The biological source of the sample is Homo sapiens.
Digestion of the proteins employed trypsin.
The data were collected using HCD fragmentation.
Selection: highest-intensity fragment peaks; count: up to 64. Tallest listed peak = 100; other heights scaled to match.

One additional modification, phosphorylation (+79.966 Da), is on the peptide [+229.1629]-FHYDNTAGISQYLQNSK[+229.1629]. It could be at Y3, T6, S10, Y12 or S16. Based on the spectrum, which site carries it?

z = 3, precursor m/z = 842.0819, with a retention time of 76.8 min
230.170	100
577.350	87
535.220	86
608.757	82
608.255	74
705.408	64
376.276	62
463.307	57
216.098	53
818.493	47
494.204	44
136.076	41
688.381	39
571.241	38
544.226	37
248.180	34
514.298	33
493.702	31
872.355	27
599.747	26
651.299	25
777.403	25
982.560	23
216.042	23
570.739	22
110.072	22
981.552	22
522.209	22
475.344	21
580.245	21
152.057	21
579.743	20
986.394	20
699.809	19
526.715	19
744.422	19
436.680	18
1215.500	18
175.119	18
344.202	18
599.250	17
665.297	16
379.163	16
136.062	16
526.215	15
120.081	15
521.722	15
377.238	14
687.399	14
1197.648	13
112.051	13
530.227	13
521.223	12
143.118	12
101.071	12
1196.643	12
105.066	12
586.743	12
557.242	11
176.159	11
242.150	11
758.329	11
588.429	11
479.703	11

The modification must be on Y3, not on T6, to fit b5^2 at 493.702, b4 at 872.355 and b5 at 986.394. What is seen for b5^2 at 493.702, b6^2 at 544.226 and b8^2 at 608.255 fits Y3 and does not fit S10. Ion evidence (b5^2 at 493.702, b6^2 at 544.226 and b8^2 at 608.255) fits Y3, not Y12. The position is Y3, as in [+229.1629]-FHY[+79.9663]DNTAGISQYLQNSK[+229.1629].

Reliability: 0.99
Ion assignments:
  376.276 y1
  463.307 y2
  577.350 y3
  705.408 y4
  818.493 y5
  981.552 y6
  1196.643 y8
  377.238 b1
  514.298 b2
  379.163 b3^2
  872.355 b4
  436.680 b4^2
  986.394 b5
  493.702 b5^2
  544.226 b6^2
  579.743 b7^2
  1215.500 b8
  608.255 b8^2
  687.399 y4-H2O
  688.381 y4-NH3
  344.202 y4-H2O^2
  535.220 b6-H2O^2
  570.739 b7-H2O^2
  599.250 b8-H2O^2
  599.747 b8-NH3^2
  216.098 int(NT)
  242.150 int(LQ)
  101.071 imm(Q)
  110.072 imm(H)
  120.081 imm(F)
  136.076 imm(Y)
  216.042 imm(Y(ph))
  230.170 intact tag
  580.245 b7^2 isotope
  608.757 b8^2 isotope
  982.560 y6 isotope
  1197.648 y8 isotope